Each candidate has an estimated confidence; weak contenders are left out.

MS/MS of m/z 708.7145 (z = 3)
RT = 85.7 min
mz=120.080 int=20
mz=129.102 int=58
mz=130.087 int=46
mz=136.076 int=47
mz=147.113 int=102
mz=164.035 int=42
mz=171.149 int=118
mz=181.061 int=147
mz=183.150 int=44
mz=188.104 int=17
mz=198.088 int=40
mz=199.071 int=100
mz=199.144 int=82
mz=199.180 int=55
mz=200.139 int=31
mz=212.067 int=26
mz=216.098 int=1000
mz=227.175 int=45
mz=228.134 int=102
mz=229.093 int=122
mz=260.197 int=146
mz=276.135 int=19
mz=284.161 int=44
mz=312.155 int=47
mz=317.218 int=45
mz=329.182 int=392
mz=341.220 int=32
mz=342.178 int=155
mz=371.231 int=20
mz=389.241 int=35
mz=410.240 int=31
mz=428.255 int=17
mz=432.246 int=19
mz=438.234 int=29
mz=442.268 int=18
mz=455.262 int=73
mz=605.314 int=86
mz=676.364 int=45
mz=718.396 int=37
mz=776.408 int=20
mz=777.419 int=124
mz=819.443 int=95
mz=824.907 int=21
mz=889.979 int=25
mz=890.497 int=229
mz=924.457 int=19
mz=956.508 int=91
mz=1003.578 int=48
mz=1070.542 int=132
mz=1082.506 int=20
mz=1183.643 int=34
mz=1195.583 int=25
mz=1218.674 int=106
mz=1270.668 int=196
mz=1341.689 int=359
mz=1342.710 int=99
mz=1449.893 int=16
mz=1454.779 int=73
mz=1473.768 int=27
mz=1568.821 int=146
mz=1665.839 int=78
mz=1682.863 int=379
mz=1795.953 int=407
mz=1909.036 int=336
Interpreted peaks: [(129.102, "y1-H2O"), (130.087, "y1-NH3"), (147.113, "y1"), (188.104, "a2"), (198.088, "b2-H2O"), (199.071, "b2-NH3"), (199.180, "internal-LL-CO"), (200.139, "internal-LN-CO"), (216.098, "b2"), (227.175, "internal-LL"), (228.134, "internal-LN"), (229.093, "internal-NN"), (260.197, "y2"), (312.155, "b3-NH3"), (329.182, "b3"), (341.220, "internal-LLN"), (342.178, "internal-LNN"), (371.231, "y3-H2O"), (389.241, "y3"), (442.268, "b4"), (455.262, "internal-LLNN"), (605.314, "y5"), (718.396, "y6"), (776.408, "y14-NH3++"), (819.443, "y7"), (889.979, "y16-NH3++"), (924.457, "b17-NH3++"), (956.508, "y8"), (1070.542, "y9"), (1183.643, "y10"), (1270.668, "y11"), (1341.689, "y12"), (1454.779, "y13"), (1568.821, "y14"), (1665.839, "y15-NH3"), (1682.863, "y15"), (1795.953, "y16"), (1909.036, "y17")]
Candidates, best first:
1. SQLLNNIASLNHTLSEEIK (high, 99%)
Modifications: none; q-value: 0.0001; Order not shown by the fragments: S1-Q2, S15-E16

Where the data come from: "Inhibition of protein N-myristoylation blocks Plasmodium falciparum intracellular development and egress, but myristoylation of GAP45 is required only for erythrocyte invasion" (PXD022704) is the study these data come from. Sample species: Plasmodium falciparum 3D7. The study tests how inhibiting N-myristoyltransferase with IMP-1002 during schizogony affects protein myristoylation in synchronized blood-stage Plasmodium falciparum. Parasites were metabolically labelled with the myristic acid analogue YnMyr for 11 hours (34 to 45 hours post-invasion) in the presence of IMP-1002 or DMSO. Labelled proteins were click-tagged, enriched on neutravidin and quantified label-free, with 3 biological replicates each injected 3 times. Sample conditions: strain: 3D7; material: schizont-stage parasites (saponin-lysed infected erythrocytes); treatment: vehicle (DMSO); time: 11 hours labelling, 34 to 45 hours post-invasion; medium: RPMI 1640 with Albumax II; extract: YnMyr-labelled proteins, neutravidin enriched. The digesting enzyme was trypsin. Note that the instrument was Q Exactive.